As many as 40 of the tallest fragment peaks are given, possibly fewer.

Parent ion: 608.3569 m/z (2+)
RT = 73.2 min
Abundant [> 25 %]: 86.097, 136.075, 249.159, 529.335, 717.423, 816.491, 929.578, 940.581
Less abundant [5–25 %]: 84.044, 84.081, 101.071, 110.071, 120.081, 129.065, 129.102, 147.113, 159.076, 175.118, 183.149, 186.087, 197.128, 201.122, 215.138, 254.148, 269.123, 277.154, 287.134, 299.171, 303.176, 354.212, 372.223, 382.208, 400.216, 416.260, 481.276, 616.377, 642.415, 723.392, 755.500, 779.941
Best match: AGGTLVTSLLGAR
Confidence: 0.99
Monoisotopic mass: 1214.6983 Da | Mass error: +0.8 ppm | Share of listed intensity explained: 59% | Precursor neutral mass: 1214.699 Da | Residues the ladder does not order: A1-G2, S8-L9, G11-A12
Matched peaks: 86.097 immonium L/I, 101.071 a2, 129.065 b2, 159.076 internal GT, 175.118 y1, 186.087 b3, 197.128 internal TL-H2O, 201.122 internal VT, 215.138 internal TL, 269.123 b4-H2O, 287.134 b4, 303.176 y3, 372.223 a5, 382.208 b5-H2O, 400.216 b5, 416.260 y4, 481.276 b6-H2O, 616.377 y6, 717.423 y7, 816.491 y8, 929.578 y9
Probable co-eluting peptide: YLGQLIPAITK (2+), giving 147.113 y1, 277.154 b2, 529.335 y5, 642.415 y6, 755.500 y7, 940.581 y9

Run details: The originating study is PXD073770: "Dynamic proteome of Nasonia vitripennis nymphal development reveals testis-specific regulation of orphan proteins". The sample derives from Nasonia vitripennis. Proteins were cut into peptides with trypsin. Mass spectrometer used: Q Exactive HF.